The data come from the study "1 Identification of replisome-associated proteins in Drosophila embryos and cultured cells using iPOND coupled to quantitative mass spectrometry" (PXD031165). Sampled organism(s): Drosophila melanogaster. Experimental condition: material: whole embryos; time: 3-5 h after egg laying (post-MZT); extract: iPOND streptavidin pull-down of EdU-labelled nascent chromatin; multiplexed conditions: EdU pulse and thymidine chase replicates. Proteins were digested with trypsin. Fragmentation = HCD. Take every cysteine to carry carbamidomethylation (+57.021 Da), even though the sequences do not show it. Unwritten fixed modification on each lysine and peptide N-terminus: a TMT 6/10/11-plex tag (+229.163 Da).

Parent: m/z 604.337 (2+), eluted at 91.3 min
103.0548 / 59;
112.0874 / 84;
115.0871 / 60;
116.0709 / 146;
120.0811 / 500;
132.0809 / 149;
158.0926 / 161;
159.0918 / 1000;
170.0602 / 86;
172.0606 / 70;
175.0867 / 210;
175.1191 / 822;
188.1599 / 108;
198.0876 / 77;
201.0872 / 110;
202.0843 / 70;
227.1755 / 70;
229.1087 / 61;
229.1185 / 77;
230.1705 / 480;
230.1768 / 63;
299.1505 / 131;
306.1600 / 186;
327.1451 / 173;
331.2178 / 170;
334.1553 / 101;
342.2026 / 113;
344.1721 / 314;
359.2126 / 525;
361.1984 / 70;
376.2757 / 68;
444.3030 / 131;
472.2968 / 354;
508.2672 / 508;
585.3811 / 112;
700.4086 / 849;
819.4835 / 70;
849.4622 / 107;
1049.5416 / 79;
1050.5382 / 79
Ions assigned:
175.1191	y1 +R
361.1984	y2 +W
508.2672	y3 +F
849.4622	y6 +LLD
359.2126	b1 +E
472.2968	b2 +L
585.3811	b3 +L
700.4086	b4 +D
158.0926	y1-17
344.1721	y2-17
331.2178	a1
444.3030	a2
227.1755	int(LL)
229.1185	int(LD)
306.1600	int(FW-28)
334.1553	int(FW)
342.2026	int(LLD)
112.0874	imm(R-17)
120.0811	imm(F)
159.0918	imm(W)
230.1705	cleaved tag
Sequence: ELLDFWR - 0.99
Mods: only the fixed ones; Explained intensity: 78%; Backbone bonds with an ion: 6 of 6; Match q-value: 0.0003; Source protein: Endonuclease G inhibitor, isoform A (EndoGI, Q9V3V9); Organism: Drosophila melanogaster; Observed mass: 1206.659 Da